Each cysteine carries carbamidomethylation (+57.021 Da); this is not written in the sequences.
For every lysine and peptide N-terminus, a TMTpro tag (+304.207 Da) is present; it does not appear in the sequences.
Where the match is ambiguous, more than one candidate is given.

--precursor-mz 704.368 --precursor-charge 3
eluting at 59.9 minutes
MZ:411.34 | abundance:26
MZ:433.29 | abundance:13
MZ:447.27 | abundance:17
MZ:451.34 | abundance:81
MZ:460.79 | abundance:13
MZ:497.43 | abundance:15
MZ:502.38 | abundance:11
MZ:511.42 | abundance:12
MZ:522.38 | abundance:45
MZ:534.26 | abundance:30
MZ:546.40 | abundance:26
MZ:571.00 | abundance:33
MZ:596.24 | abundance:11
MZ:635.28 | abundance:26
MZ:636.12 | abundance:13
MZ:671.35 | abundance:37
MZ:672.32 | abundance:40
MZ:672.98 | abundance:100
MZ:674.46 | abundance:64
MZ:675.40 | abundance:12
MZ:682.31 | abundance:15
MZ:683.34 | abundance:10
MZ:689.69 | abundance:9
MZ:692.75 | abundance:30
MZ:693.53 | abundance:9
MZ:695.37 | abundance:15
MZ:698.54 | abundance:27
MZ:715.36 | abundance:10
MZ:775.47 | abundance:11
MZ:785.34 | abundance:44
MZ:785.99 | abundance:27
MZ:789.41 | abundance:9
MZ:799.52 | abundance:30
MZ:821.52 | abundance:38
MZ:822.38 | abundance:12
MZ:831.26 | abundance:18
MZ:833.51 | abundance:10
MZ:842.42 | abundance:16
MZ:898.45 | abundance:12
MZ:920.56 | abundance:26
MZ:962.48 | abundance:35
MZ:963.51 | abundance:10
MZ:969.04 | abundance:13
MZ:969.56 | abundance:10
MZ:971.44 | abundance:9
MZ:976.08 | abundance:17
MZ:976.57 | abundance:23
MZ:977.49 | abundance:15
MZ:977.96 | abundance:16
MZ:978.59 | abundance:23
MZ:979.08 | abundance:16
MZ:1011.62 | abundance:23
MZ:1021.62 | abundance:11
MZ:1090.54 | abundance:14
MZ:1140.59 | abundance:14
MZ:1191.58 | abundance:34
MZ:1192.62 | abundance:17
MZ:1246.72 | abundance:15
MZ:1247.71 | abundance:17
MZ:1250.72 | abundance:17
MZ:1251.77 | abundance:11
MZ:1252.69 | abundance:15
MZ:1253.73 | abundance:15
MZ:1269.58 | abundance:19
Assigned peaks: 433.29 [b2] | 447.27 [y4] | 534.26 [y5] | 546.40 [b3] | 596.24 [y10 2+] | 671.35 [y6] | 674.46 [b4] | 675.40 [b4 iso1] | 698.54 [prec-H2O 3+] | 789.41 [b11 2+] | 799.52 [y7] | 821.52 [b5] | 822.38 [b5 iso1] | 920.56 [b6] | 962.48 [y8] | 963.51 [y8 iso1] | 969.04 [b15 2+] | 1021.62 [b7] | 1090.54 [y9] | 1191.58 [y10] | 1192.62 [y10 iso1]
Best hit: GAIQFVTQYQHSSGQR, secure, 99%
Mods: only the fixed ones
Molecular formula: C86[13C]7H144N26[15N]2O28
Calculated mass: 2110.0880 Da
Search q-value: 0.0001
From protein: Protein transport protein Sec23A (SEC23A, Q15436)
Species: Homo sapiens
Neutral mass: 2110.082 Da
Residues the ladder does not order: G1-A2, S13-Q15

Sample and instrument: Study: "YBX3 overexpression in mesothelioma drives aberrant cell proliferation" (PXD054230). In terms of species, the sample is from Homo sapiens. Sample details: material: cultured cells; mixed conditions: mesothelioma patient-derived cell lines 7T, 8T, 13T and healthy primary control cells. Cleaved with trypsin. Measured on Orbitrap Fusion Lumos (CID). Expect fragment mass errors of up to 0.5 m/z.